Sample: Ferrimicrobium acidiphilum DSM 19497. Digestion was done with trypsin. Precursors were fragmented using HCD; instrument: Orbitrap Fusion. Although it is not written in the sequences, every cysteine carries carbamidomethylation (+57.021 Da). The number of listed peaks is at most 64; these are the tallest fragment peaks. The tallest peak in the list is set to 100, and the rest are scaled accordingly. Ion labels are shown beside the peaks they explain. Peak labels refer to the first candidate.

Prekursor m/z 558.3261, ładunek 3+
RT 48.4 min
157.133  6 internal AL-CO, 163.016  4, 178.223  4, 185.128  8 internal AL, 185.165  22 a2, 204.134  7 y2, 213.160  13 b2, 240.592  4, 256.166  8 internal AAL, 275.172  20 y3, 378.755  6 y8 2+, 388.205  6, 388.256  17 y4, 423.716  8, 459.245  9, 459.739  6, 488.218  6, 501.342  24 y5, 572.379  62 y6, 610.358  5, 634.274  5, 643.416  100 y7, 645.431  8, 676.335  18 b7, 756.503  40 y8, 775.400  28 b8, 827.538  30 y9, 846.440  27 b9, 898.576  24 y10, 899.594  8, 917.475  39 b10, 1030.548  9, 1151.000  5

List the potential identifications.
#1 LVGEYGGVAALAALLAGK, almost certain

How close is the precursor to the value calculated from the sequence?
Compared with the calculated m/z (558.3259), the error amounts to +0.3 ppm.